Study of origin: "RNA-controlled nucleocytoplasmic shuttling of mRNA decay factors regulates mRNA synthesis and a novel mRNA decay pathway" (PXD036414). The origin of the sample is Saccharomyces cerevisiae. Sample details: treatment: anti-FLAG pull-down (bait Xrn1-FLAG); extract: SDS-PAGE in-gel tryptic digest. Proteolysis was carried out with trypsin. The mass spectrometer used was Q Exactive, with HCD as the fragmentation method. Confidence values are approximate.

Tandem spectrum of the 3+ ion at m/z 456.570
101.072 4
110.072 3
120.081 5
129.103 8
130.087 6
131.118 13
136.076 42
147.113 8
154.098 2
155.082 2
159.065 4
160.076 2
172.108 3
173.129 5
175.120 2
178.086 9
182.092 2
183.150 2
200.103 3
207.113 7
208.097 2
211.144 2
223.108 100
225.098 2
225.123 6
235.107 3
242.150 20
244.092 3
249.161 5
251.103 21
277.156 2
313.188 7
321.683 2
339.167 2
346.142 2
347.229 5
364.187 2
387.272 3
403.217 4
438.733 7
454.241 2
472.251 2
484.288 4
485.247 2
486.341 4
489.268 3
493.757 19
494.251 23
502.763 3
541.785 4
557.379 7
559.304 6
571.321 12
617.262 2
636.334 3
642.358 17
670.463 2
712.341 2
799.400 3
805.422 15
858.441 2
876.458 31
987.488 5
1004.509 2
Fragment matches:
- 147.113: y_1 +K
- 347.229: y_3 +SL
- 484.288: y_4 +H
- 571.321: y_5 +S
- 642.358: y_6 +A
- 321.683: y_6++
- 805.422: y_7 +Y
- 403.217: y_7++
- 876.458: y_8 +A
- 438.733: y_8++
- 1004.509: y_9 +Q
- 502.763: y_9++
- 559.304: y_10++ +L
- 251.103: b_2 +SY
- 364.187: b_3 +L
- 129.103: y_1-H2O
- 130.087: y_1-NH3
- 277.156: y_5-H2O++
- 858.441: y_8-H2O
- 987.488: y_9-NH3
- 493.757: y_9-H2O++
- 494.251: y_9-NH3++
- 223.108: a_2
- 172.108: int QA-CO
- 200.103: int QA
- 207.113: int AY-CO
- 225.098: int SH
- 235.107: int AY
- 242.150: int LQ
- 313.188: int LQA
- 101.072: imm. Q
- 110.072: imm. H
- 136.076: imm. Y
Top candidate: SYLQAYASHSLK
Certainty: confident
PTMs: none
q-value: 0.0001
Protein: ATP-dependent RNA helicase HAS1 (HAS1, Q03532)
Residues: 449-460
Observed mass: 1366.688 Da
Order taken from the database: S1-Y2, S10-L11